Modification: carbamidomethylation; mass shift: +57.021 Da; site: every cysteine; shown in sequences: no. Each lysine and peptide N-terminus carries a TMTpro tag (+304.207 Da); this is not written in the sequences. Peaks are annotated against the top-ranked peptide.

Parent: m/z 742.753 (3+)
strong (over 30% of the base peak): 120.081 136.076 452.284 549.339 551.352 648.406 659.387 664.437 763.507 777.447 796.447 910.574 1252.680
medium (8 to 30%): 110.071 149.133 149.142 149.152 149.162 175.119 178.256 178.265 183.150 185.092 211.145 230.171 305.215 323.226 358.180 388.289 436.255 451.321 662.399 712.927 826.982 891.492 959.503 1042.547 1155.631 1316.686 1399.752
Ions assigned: 110.071 [imm(H)] | 120.081 [imm(F)] | 136.076 [imm(Y)] | 175.119 [y1] | 183.150 [int. PL-CO] | 211.145 [int. PL] | 305.215 [intact tag] | 358.180 [int. PLM[+15.9949]] | 452.284 [b1] | 551.352 [b2] | 659.387 [y6] | 664.437 [b3] | 763.507 [b4] | 796.447 [y7] | 910.574 [b5] | 959.503 [y8] | 1042.547 [y9-CH4SO] | 1155.631 [y10-CH4SO] | 1252.680 [y11-CH4SO] | 1316.686 [y11] | 1399.752 [y12-CH4SO]
Top candidate: FVLVFPLM[+15.9949]YHSLNGIR
Conf.: 99%
Mods: oxidation on M8
Chemical formula: C100[13C]7H165N23[15N]2O24S
Calculated monoisotopic mass: 2225.2356 Da
Share of listed intensity explained: 65%
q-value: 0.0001
From protein: Succinate dehydrogenase cytochrome b560 subunit, mitochondrial (Sdhc, Q9CZB0)
Species: Mus musculus

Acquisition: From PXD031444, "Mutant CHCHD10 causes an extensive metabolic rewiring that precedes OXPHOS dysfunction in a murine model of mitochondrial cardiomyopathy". Organism(s): Mus musculus. The sample: material: heart. The peptides result from digestion with trypsin. Instrument used: Orbitrap Fusion Lumos. Fragmentation used: HCD.